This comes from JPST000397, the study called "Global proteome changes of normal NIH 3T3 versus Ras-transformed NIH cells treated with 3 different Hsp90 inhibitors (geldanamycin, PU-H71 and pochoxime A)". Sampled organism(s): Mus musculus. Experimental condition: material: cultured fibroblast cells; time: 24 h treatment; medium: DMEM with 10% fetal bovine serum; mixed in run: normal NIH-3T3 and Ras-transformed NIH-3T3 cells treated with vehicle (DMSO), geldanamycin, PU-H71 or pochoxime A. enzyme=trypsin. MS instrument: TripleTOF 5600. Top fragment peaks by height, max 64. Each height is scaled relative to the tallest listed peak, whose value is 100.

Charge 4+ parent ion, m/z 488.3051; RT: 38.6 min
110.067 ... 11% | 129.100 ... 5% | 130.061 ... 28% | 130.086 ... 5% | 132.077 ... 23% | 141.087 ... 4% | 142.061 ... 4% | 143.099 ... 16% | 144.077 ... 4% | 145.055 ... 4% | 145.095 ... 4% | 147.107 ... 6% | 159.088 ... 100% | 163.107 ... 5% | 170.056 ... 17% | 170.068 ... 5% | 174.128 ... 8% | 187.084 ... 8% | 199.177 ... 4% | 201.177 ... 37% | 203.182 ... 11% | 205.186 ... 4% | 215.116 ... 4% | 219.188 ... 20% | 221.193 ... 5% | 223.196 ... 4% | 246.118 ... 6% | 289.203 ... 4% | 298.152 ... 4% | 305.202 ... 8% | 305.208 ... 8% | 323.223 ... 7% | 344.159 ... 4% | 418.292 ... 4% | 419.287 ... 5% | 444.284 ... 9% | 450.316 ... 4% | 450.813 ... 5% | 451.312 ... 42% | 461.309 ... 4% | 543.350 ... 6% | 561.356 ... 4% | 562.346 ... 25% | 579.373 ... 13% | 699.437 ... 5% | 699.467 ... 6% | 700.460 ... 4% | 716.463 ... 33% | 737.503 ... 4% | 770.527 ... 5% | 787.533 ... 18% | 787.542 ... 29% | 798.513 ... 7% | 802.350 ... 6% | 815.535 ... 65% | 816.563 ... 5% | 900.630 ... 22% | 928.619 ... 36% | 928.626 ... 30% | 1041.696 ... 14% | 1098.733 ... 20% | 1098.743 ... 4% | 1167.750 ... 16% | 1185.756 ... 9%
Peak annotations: immonium W 159.088 | y1 451.312 | b1 461.309 | b2-NH3 543.350 | y2-NH3 562.346 | y2 579.373 | b4-NH3 699.437 | b4 716.463 | a5 787.542 | b5-NH3 798.513 | b5 815.535 | a6 900.630 | b6 928.626 | b7 1041.696 | b8 1098.733 | b9-H2O 1167.750 | b9 1185.756
Proposed peptide: (itraq8)-RVVGVLLGSWQK(itraq8) [very strong]
Chemical formula: C76[13C]14H152N24[15N]2O21 | Calculated monoisotopic mass: 1949.2036 Da | Share of listed intensity explained: 52% | Bond coverage: 9 of 11 | Organism: Mus musculus | Residues the ladder does not order: V2-G4